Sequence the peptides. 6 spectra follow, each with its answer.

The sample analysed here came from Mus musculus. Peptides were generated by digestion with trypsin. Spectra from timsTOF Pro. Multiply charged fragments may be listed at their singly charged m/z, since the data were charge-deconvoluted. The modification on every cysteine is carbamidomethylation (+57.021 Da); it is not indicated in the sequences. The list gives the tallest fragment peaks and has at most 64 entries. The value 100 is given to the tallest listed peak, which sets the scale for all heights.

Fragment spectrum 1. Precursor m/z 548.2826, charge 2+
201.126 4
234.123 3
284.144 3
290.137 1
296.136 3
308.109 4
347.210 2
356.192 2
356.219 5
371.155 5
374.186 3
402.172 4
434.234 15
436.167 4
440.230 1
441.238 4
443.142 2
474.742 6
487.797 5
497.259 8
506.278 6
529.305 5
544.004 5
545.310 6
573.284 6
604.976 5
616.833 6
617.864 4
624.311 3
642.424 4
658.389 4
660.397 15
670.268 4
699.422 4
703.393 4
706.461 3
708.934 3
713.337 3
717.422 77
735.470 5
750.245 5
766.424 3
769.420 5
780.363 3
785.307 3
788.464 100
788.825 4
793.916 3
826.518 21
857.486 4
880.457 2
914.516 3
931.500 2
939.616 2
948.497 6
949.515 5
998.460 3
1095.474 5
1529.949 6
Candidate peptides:
* FCAGILSTAR, 99%
Mass error: -3.3 ppm
Bonds covered: 6 of 9
From protein: Pyruvate dehydrogenase phosphatase regulatory subunit, mitochondrial (Pdpr, Q7TSQ8)
Residues: 83-92
Assigned peaks: 347.210 -> y3 | 434.234 -> y4 | 660.397 -> y6 | 717.422 -> y7 | 788.464 -> y8 | 948.497 -> y9 | 474.742 -> y9++ | 308.109 -> b2 | 436.167 -> b4 | 529.305 -> y5-H2O | 699.422 -> y7-H2O | 201.126 -> internal LS

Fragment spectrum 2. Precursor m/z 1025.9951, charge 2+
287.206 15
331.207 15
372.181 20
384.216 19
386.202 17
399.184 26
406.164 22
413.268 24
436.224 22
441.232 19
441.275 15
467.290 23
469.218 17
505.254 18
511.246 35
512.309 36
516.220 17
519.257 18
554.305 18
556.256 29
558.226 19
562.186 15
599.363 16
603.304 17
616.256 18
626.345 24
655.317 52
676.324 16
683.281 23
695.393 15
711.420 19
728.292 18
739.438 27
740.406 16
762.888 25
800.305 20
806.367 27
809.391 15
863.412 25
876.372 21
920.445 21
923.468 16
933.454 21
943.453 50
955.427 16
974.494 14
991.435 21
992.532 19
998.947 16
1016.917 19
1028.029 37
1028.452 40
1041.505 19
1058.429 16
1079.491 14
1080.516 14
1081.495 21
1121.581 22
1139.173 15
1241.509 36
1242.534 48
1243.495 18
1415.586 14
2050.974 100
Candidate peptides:
* LVEVANLACSMSTNEDGIK, 90%
Mass error: +2.2 ppm
Bonds covered: 7 of 18
From protein: Catenin alpha-3 (Ctnna3, Q65CL1)
Residues: 425-443
Assigned peaks: 863.412 -> y8 | 1081.495 -> y10 | 1241.509 -> y11 | 441.275 -> b4 | 512.309 -> b5 | 626.345 -> b6 | 739.438 -> b7 | 2050.974 -> precursor

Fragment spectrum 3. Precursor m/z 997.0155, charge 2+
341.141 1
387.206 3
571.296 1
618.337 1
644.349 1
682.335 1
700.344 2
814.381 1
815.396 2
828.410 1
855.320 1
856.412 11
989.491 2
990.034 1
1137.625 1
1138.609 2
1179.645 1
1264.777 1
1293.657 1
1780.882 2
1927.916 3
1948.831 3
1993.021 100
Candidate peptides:
* VLQTEENPLLPDEKPDR, 90%
Mass error: +0.0 ppm
Bonds covered: 5 of 16
From protein: Ecto-ADP-ribosyltransferase 3 (Art3, Q8R2G4)
Residues: 306-322
Assigned peaks: 387.206 -> y3 | 856.412 -> y7 | 1179.645 -> y10 | 1293.657 -> y11 | 1780.882 -> y15 | 700.344 -> b6 | 814.381 -> b7 | 1137.625 -> b10 | 682.335 -> b6-H2O | 1993.021 -> precursor

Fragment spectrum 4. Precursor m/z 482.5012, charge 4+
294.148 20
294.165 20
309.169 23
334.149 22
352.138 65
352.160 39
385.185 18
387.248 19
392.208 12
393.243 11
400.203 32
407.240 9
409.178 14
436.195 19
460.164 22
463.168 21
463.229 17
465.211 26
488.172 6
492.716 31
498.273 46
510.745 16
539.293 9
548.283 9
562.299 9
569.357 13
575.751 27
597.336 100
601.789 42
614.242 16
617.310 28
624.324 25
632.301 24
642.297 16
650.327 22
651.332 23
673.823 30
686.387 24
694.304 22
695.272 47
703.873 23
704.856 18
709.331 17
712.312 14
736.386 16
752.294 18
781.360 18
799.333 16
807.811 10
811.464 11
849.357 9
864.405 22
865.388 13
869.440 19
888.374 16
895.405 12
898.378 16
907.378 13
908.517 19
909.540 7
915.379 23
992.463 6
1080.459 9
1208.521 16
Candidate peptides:
* LGHVDQMTHPFGLTVFK, 90%
Mass error: -3.4 ppm
Bonds covered: 7 of 16
From protein: Low-density lipoprotein receptor-related protein 2 (Lrp2, A2ARV4)
Residues: 906-922
Assigned peaks: 393.243 -> y3 | 811.464 -> y7 | 908.517 -> y8 | 407.240 -> b4 | 650.327 -> b6 | 781.360 -> b7 | 632.301 -> b11++ | 864.405 -> b8-H2O | 865.388 -> b8-NH3

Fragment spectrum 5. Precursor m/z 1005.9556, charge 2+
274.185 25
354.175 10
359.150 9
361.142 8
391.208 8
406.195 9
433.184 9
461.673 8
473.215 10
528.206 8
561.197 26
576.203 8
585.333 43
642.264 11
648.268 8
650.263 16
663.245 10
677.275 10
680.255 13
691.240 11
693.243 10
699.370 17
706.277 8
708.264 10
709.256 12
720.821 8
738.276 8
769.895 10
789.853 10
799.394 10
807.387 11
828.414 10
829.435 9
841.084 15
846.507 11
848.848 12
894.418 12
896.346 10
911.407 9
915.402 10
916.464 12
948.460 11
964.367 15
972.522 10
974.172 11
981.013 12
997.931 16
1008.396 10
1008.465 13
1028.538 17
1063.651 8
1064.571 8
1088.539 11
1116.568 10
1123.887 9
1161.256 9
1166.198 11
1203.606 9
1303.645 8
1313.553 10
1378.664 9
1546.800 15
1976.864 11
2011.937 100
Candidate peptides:
* ADMDQFTSSISENPVDVR, 90%
Mass error: -1.7 ppm
Bonds covered: 8 of 17
Assigned peaks: 274.185 -> y2 | 585.333 -> y5 | 699.370 -> y6 | 828.414 -> y7 | 1028.538 -> y9 | 1303.645 -> y12 | 561.197 -> b5 | 708.264 -> b6 | 896.346 -> b8 | 691.240 -> b6-NH3

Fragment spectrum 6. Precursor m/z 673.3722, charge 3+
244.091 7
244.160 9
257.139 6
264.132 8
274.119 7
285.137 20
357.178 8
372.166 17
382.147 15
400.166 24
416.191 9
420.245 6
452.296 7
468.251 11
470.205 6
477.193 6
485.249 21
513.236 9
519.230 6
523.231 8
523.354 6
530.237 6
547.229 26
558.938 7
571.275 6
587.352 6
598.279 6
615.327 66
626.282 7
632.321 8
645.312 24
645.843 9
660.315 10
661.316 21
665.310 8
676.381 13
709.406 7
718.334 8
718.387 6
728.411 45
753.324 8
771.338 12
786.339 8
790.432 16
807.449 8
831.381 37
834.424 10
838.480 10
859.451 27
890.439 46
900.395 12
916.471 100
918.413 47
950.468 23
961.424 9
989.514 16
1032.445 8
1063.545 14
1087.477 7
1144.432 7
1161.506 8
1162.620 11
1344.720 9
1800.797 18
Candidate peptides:
* QYIPLIQVICNPGLHPR, 90%
Mass error: +0.8 ppm
Bonds covered: 7 of 16
From protein: Dynein axonemal heavy chain 7 (Dnah7c, A0A087WR13)
Residues: 836-852
Assigned peaks: 676.381 -> y6 | 790.432 -> y7 | 950.468 -> y8 | 1063.545 -> y9 | 1162.620 -> y10 | 645.843 -> y11++ | 807.449 -> y14++ | 274.119 -> b2-H2O | 838.480 -> b7-H2O | 264.132 -> a2